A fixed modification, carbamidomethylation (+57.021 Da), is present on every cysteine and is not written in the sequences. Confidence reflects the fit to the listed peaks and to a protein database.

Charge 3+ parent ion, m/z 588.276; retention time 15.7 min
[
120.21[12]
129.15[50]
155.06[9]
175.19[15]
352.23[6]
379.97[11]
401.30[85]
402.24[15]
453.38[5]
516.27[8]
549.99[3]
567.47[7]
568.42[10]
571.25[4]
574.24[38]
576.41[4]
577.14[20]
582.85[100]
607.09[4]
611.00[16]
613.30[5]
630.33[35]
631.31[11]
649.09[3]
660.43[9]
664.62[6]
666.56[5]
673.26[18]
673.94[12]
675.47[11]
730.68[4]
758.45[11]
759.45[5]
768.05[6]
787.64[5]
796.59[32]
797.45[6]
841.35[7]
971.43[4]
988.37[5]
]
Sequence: [Carbamyl]-KGGQESGGNFKNDPER
Certainty: moderate
Peak assignments: y1 (175.19); y3 (401.30); y4 (516.27); y6 (758.45); y6^2 (379.97); y7^2 (453.38); y11^2 (611.00); y12^2 (675.47); y14^2 (768.05); y15^2 (796.59); b9-NH3 (841.35); y5 or b6 (630.33); b13-H2O^2 or b13-NH3^2 (673.26); Imm-F (120.21); y3+i (402.24); y6+i (759.45)

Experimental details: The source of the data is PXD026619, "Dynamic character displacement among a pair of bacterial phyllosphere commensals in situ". The study covers Rhizobium sp. Leaf68 and Sphingomonas sp. Leaf257. The digestion used trypsin. The fragmentation method was HCD, and the measurements were made on Orbitrap Fusion. Fragments were measured at unit resolution, so match them within 0.5 m/z.